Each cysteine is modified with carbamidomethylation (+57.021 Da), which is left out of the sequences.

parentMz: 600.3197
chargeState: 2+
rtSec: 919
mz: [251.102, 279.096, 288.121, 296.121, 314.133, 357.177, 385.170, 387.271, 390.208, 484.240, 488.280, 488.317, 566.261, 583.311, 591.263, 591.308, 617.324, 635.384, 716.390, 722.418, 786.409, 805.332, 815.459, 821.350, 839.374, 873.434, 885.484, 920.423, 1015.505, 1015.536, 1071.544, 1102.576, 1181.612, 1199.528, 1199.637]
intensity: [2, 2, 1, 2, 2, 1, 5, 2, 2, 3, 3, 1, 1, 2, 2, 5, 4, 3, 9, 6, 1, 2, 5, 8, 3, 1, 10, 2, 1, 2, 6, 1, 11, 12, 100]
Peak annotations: 387.271 y3, 488.317 y4, 635.384 y5, 722.418 y6, 885.484 y7, 1071.544 y9, 1199.637 precursor
Best match: KGEYSFTLVR, good
Modifications: none
Theoretical neutral mass: 1198.6346 Da
Bond coverage: 6 of 9
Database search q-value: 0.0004
Protein: Uncharacterized protein (Amuc_1455, B2UL04)
Observed mass: 1198.625 Da
Stretches of unproven order: G2-E3, L8-R10
Likely also present: PSEAVVEELAR (2+), giving 314.133 b3, 385.170 b4, 484.240 b5, 488.280 y4, 583.311 b6, 617.324 y5, 716.390 y6, 815.459 y7, 1015.536 y9, 1102.576 y10

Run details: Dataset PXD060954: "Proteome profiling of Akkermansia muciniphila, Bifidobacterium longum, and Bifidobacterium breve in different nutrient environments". Taxonomy: Akkermansia muciniphila ATCC BAA-835. The study asks how glycans shape growth and protein expression of Akkermansia muciniphila, Bifidobacterium breve and Bifidobacterium longum in monoculture and pairwise co-culture. Cultures were grown anaerobically for 24 h in BHI base medium alone or with glucose + N-acetylglucosamine, mucin or arabinoxylan, with three biological replicates each, and analysed by label-free proteomics. Experimental condition: strain: ATCC BAA-835; treatment: monoculture; medium: BHI base medium; material: cell pellet; time: 24 h. The digestion used trypsin. Source instrument: timsTOF Pro.